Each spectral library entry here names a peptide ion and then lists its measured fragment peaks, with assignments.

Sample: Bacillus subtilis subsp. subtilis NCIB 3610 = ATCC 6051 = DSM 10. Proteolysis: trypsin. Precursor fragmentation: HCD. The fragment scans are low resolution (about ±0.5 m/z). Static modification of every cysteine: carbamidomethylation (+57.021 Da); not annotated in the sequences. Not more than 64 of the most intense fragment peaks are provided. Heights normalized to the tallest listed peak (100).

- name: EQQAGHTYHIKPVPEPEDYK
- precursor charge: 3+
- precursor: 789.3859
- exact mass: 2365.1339
mz	I	Ion
223.1	19
227.1	25
240.2	50	b2-H2O
241.1	14
251.1	11
257.1	8
258.1	22	b2
292.2	8	y2-H2O
296.1	8
310.1	68	y2
311.1	17
325.2	9
342.1	52
343.1	9
368.1	27	b3-H2O
386.1	12	b3
402.1	12
425.2	20	y3
439.5	23
453.3	15
477.0	13
503.6	20
505.1	17
512.9	16
517.9	24
523.2	10
526.8	21	b9 2+
551.4	9
568.1	33
569.1	11
633.1	15
634.1	9
639.1	11
647.5	8	b11 2+
651.2	100	y5 or b6
652.2	35
653.2	11
667.2	9
668.0	8
709.2	8
731.2	12
734.2	8	b7-H2O
780.4	17	y6
858.8	12	y14 2+ or b15 2+
877.3	82	y7
878.3	42	y7 iso1
879.3	14
891.4	8
892.8	8
897.2	10
898.3	13
915.3	11	b8
955.8	12	y16 2+
976.4	8	y8
991.5	15
1034.3	11	b9-H2O
1035.3	12
1052.4	9	b9
1053.3	13
1073.5	36	y9
1074.4	40
1075.4	9
1147.4	9
1166.4	8
END
Match probability: 99%

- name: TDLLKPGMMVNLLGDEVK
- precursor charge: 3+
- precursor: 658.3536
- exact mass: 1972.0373
mz	I	Ion
201.0	12
214.1	12
217.0	62	b2
227.1	11
228.1	16	y2-H2O
242.2	15
245.1	12
246.2	33	y2
286.1	26	b5 2+
302.0	25
312.0	11
330.2	54	b3
331.3	15
341.2	11
357.2	18
375.2	14	y3
397.2	18
398.1	12
399.2	19
401.1	12
414.2	22
415.2	29	a4
417.1	24
443.2	29	b4
444.3	13
484.2	13
485.9	13
489.1	11
494.2	12	b9 2+ or y9 2+
514.3	12
516.1	13
528.2	15
530.1	14
545.2	30
546.1	23
547.2	100	y5
548.3	35	y5 iso1
557.1	11
601.1	11
613.2	12
630.1	18
631.1	24
641.2	18
642.2	14
649.6	17
661.3	36
702.6	13
743.3	12
757.2	12
758.2	15
759.2	12
766.5	27
773.4	34	y7
774.3	19	y7 iso1
856.4	28	b8
857.4	23
870.3	13
871.3	16
887.4	66	y8
888.5	30	y8 iso1
986.4	15	y9
987.5	47	b9
988.5	23	b9 iso1
989.4	13
END
Match probability: 99%

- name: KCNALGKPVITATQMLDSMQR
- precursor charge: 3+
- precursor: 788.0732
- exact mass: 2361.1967
mz	I	Ion
215.2	12
230.1	13
249.2	17
260.2	11
271.0	10	b2-H2O
272.2	12
275.1	13
286.1	14	y2-NH3
289.2	12	b2
299.2	16
310.3	24
342.1	10
346.1	34
355.9	11
361.1	9
363.1	9
393.2	9
403.4	9
414.3	11
429.2	10
434.2	11	y3
457.2	16	b4-NH3
459.4	10
470.3	16
471.1	14
474.4	20
484.7	21	b9 2+
495.4	23
496.4	11
504.3	13
521.2	100	y4
522.2	11	y4 iso1
527.3	28
542.2	9
559.2	9
570.1	17
578.0	13
583.0	17
587.1	32	b5
596.4	10
628.0	10
636.2	48	y5
637.4	16
644.1	24	b6 or b18 3+
661.2	19
668.9	10	b13-H2O 2+
741.4	10
749.3	59	y6
750.3	9	y6 iso1
770.3	23
771.4	14
772.4	44	b7
880.3	72	y7
881.2	17	y7 iso1
968.4	10	b9
991.5	20	y8-NH3
1008.4	35	y8
1009.4	14	y8 iso1
1081.5	9	b10
1109.4	51	y9
1110.4	28	y9 iso1
1117.9	10	y20 2+
1180.6	38	y10
1181.6	17	y10 iso1
END
Match probability: 99%